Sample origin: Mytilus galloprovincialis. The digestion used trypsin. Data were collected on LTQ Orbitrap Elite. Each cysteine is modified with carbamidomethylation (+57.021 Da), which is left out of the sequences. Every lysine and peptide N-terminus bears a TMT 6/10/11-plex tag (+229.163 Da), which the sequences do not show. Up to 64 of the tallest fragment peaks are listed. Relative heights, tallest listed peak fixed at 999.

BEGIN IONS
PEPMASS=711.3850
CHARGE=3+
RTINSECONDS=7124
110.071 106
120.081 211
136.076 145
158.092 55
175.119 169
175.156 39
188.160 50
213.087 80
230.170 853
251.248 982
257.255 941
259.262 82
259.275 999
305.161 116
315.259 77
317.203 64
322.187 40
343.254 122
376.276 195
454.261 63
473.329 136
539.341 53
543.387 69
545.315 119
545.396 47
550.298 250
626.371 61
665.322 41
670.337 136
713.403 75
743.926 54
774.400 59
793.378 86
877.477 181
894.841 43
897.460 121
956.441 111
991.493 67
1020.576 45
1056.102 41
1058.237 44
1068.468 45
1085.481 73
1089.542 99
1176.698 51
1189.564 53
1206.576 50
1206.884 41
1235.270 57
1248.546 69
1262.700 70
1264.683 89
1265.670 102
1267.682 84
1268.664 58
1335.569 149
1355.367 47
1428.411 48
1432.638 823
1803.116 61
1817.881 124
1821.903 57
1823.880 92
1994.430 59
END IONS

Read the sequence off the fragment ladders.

The uncharged mass of the precursor at m/z 711.3850 (3+) is 2131.133 Da.

y series, C-terminal end first, starting from the mass of water plus a proton (19.018):
y1 175.119: +156.101 = R
y2 322.187: +147.068 = F
y4 550.298: +228.111 = tentatively D + L/I, or E + V, or M + P, order unknown
y5 665.322: +115.024 = D
y6 793.378: +128.056 = Q
y7 956.441: +163.063 = Y
y8 1085.481: +129.040 = E
y9 1248.546: +163.065 = Y
y10 1335.569: +87.023 = S
y11 1432.638: +97.069 = P
Subtracting the last y ion from MH+: 699.50 = tentatively K(+229.16) + L/I, after taking off the terminal +229.16, order unknown

b ions, from the N-terminus, starting at a proton (1.007):
b1 343.254: +342.247 = L/I with the terminal +229.16
b ion 1176.698: +833.444 = residues left unassigned

Across the two ladders, b 343.254 to the complement of y 1432.638: 357.26 = K(+229.16)

What the steps support is LKPSYEYQD[228.111 Da]FR; they leave the rest open. L is written for L/I.

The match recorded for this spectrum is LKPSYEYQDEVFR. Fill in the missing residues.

EV weighs 228.111, for the gap of 228.111.
Whole peptide: calculated 2131.136 Da, measured 2131.133.

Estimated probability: 0.99
Marked peaks: immonium F at 120.081, immonium Y at 136.076, y1-NH3+ at 158.092, y1+ at 175.119, intact tag at 230.170, y2-NH3+ at 305.161, a1+ at 315.259, y2+ at 322.187, b1+ at 343.254, y4+ at 550.298, y5+ at 665.322, y6+ at 793.378, b11-NH3++ at 897.460, y7+ at 956.441, y8-NH3+ at 1068.468, y8+ at 1085.481, b6+ at 1176.698, y9+ at 1248.546, y10+ at 1335.569, y11+ at 1432.638